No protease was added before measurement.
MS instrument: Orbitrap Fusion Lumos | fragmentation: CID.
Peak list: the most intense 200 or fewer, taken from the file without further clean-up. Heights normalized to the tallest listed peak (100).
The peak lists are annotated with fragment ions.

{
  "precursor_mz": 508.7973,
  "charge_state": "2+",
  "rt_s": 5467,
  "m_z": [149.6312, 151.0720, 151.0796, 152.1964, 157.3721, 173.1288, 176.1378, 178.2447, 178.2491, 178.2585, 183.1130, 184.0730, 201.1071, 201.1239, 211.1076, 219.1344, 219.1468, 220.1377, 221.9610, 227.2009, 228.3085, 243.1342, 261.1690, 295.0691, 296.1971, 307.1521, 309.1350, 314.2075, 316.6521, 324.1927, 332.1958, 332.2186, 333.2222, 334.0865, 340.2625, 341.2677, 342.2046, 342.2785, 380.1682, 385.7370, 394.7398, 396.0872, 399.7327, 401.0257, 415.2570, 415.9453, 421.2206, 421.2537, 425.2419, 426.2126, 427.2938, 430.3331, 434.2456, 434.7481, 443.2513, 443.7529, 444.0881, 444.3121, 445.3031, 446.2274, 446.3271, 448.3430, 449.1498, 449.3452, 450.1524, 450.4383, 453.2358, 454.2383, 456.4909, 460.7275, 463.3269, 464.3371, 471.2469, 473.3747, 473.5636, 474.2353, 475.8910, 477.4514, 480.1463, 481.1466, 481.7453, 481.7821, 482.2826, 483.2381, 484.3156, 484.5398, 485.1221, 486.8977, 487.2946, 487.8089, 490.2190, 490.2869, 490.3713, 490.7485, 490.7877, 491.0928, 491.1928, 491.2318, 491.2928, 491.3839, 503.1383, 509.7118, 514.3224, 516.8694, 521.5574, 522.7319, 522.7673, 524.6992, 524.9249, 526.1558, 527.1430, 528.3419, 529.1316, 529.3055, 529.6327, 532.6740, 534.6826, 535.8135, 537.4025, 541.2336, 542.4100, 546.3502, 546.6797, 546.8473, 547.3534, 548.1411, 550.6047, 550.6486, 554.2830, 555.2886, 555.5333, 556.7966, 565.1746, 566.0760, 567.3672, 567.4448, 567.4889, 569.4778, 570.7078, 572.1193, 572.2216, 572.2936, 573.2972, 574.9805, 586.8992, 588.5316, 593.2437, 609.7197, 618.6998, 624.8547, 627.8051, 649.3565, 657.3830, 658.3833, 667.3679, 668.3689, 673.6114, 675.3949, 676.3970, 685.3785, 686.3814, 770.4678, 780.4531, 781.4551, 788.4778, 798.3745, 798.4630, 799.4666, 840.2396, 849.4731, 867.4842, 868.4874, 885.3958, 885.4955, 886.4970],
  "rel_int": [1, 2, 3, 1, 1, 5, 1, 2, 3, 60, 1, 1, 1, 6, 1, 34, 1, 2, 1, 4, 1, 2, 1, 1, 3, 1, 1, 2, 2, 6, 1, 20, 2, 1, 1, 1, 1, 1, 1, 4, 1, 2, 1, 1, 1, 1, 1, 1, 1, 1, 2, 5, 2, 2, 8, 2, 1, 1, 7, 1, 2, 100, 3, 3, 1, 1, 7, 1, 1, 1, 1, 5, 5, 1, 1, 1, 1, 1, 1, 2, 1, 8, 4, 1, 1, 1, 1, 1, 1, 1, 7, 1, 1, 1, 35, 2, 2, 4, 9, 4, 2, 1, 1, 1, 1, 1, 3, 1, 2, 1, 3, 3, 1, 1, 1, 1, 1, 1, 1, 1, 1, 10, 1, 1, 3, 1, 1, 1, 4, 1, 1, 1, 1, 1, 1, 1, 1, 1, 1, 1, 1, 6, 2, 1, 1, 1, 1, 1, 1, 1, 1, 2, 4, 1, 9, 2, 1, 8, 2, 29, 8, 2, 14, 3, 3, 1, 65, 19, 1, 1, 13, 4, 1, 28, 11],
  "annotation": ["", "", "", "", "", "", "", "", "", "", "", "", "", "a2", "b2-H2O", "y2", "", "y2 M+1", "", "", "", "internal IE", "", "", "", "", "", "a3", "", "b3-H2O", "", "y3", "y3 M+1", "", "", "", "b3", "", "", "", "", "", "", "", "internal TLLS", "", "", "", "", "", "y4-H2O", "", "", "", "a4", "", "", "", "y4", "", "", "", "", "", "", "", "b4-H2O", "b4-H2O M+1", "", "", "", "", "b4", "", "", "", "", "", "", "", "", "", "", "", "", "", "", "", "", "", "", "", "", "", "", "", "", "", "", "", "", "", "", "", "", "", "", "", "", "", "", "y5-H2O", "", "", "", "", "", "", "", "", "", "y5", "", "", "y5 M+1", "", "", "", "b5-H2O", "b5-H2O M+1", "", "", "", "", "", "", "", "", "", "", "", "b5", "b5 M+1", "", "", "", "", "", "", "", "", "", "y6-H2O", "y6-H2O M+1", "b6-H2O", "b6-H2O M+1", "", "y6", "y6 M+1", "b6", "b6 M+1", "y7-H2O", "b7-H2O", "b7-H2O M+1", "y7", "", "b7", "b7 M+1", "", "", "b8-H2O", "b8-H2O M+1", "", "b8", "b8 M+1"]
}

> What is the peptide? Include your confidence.
EVIETLLSL (99%)

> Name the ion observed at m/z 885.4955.
m/z 885.4955 = b8; the first 8 residues (EVIETLLS), charge 1+.

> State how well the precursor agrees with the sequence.
That is an error of -0.1 ppm, since the calculated m/z is 508.7973.